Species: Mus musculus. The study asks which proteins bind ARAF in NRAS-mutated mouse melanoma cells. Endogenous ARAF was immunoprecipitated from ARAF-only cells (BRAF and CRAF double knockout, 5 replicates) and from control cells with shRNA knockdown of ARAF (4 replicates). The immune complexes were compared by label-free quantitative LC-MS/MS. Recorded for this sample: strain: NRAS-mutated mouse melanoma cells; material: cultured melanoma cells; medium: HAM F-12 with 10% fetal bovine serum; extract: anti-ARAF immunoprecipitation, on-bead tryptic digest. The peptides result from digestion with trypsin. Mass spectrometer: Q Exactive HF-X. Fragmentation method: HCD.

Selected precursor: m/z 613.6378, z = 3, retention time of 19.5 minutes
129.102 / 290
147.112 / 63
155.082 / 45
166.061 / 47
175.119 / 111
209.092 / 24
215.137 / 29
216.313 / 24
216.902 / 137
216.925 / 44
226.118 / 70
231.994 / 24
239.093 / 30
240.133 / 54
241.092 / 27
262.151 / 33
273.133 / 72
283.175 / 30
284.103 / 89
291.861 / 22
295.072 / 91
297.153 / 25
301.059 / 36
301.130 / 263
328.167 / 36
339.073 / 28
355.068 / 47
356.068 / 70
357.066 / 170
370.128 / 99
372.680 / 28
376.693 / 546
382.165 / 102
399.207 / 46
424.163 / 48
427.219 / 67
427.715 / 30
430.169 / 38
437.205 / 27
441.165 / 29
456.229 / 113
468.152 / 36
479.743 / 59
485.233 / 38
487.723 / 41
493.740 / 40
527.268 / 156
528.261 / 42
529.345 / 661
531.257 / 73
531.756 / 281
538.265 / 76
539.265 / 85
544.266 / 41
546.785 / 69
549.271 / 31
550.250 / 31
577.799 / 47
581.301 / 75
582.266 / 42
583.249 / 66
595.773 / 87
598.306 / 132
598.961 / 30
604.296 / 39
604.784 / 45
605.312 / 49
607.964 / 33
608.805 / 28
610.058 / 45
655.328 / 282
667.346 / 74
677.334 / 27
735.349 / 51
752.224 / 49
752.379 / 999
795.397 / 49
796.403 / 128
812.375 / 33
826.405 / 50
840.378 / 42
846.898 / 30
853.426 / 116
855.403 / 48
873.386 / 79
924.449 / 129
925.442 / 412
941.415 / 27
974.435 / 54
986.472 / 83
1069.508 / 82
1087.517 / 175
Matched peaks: 752.38 is y8, 376.69 is y8++, 655.33 is y7, 1087.52 is b9, 527.27 is y5, 598.31 is y6, 853.43 is y9, 456.23 is y4, 175.12 is y1, 986.47 is b8, 1069.51 is b9-H2O, 873.39 is b7, 226.12 is internal PGA, 427.22 is y9++, 240.13 is b2-H2O, 735.35 is y8-NH3, 399.21 is y3, 544.27 is b9++, 493.74 is b8++, 485.23 is b8-NH3++, 328.17 is y7++, 262.15 is y2, 607.96 is precursor-NH3+++, 846.90 is y16-H2O++, 372.68 is b6++, 437.21 is b7++, 297.15 is internal PGAA
Top candidate: KEKDQDELTPGAAGHSR (near certain)
PTMs: none; Molecular formula: C75H123N25O29; Intensity explained: 40%; Source protein: Scaffold attachment factor B2 (Safb2, Q80YR5); Observed mass: 1837.892 Da